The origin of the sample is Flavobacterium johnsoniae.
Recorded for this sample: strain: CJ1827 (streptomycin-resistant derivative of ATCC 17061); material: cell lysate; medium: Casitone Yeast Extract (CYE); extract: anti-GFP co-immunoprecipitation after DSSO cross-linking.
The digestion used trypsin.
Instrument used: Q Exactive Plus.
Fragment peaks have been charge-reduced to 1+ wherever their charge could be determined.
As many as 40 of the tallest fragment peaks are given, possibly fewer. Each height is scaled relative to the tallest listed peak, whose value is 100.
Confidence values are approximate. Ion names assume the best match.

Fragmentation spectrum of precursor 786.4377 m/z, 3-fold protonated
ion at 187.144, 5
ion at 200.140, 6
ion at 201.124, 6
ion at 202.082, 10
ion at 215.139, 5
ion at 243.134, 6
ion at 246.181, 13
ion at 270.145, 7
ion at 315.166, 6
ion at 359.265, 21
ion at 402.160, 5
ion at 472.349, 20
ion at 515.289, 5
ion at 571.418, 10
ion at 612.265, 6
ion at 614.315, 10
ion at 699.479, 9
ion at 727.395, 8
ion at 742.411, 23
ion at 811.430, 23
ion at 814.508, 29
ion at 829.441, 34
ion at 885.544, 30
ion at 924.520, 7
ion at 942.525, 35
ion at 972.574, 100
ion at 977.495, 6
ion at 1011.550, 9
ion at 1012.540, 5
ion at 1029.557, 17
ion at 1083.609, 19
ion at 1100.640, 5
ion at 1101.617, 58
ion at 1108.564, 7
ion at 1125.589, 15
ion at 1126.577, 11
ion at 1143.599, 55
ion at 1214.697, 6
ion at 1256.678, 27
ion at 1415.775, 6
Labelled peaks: 246.18 is y2 | 359.27 is y3 | 472.35 is y4 | 571.42 is y5 | 699.48 is y6 | 814.51 is y7 | 885.54 is y8 | 972.57 is y9 | 1101.62 is y10 | 1214.70 is y11 | 1415.78 is y13 | 315.17 is b6^2 | 742.41 is b7 | 829.44 is b8 | 942.53 is b9 | 1029.56 is b10 | 1143.60 is b11 | 1256.68 is b12 | 1083.61 is y10-H2O | 811.43 is b8-H2O | 924.52 is b9-H2O | 1011.55 is b10-H2O | 1012.54 is b10-NH3 | 1125.59 is b11-H2O | 1126.58 is b11-NH3 | 201.12 is LS internal | 202.08 is SN internal | 215.14 is EL-CO internal | 243.13 is EL internal | 402.16 is GNTE internal
Interpretation: KVGNTELSISNLQ[+0.9840]SADQVLLVK, strong, 95%
Mods: deamidation on Q13; Elemental formula: C102H177N27O36; Explained intensity: 91%; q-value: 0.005; Protein's organism: Flavobacterium johnsoniae; Measured neutral mass: 2356.291 Da; Stretches of unproven order: K1-E6, V21-K22